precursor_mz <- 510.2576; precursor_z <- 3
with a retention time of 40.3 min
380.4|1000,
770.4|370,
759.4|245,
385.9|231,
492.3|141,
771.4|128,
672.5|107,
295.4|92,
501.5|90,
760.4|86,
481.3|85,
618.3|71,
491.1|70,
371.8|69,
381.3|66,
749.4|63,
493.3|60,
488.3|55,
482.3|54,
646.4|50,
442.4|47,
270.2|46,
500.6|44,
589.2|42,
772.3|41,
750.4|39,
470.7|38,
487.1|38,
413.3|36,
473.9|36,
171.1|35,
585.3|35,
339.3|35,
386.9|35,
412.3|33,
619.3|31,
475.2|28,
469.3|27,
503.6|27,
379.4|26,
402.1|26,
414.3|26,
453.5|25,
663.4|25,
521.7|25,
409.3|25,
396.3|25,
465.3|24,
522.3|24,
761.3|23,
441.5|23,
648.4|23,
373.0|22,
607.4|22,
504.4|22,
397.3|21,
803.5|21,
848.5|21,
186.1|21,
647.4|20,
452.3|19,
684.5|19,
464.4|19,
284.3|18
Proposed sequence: GKP[Oxidation]GMP[Oxidation]GIP[Oxidation]GPP[Oxidation]GFR
Reliability: fair, 70%
Neutral mass: 1527.751 Da
Interpreted peaks: 380.4: y7^2 | 770.4: b8 | 759.4: y7 | 385.9: b8^2 | 492.3: y4 | 771.4: b8+i | 672.5: y13^2 | 295.4: y5^2 | 760.4: y7+i | 493.3: y4+i | 646.4: y6 | 470.7: b10^2 | 475.2: y4-NH3 | 465.3: y9^2 | 186.1: b2 | 647.4: y6+i

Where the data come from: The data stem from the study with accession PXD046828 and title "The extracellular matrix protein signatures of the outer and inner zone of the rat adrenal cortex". The sample originates from Rattus norvegicus. Experimental condition: strain: Sprague-Dawley; extract: decellularized extracellular matrix; sex: female. Proteolysis was carried out with trypsin. MS/MS on LTQ Orbitrap Velos, fragmentation by CID. MS2 resolution: low (0.5 m/z tolerance).